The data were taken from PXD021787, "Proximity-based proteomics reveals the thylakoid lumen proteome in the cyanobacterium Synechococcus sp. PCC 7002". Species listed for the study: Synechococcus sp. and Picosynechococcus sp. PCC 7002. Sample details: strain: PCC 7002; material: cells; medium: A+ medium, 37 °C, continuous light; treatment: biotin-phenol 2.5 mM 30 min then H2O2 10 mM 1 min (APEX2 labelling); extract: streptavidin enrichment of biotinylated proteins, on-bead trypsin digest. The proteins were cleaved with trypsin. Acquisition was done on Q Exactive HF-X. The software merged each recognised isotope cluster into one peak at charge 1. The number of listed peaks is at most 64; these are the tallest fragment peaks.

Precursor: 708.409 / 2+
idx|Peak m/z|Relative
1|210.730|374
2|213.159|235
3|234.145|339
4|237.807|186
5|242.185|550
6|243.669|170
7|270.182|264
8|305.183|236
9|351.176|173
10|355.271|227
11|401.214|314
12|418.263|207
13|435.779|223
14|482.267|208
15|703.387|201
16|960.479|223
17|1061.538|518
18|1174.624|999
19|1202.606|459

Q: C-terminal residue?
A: K = lysine.

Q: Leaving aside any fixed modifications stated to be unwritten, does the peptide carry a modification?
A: No.

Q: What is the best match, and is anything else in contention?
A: {"IKITEQGEVLASK": "high, 99%"}

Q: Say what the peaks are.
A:
  213.159 VL internal
  234.145 y2
  242.185 b2
  305.183 y3
  355.271 b3
  418.263 y4
  703.387 y7
  960.479 y9
  1061.538 y10
  1174.624 y11

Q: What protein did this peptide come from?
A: Phosphoenolpyruvate carboxylase (ppc, A0ABT6F2K1, Candidatus Synechococcus), residues 714 to 726; the same sequence is also encoded elsewhere (other genes: 1).

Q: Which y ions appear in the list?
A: y2, y3, y4, y7, y9, y10 and y11.

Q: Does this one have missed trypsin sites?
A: 1 left uncut: after K2.

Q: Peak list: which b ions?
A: b2 and b3.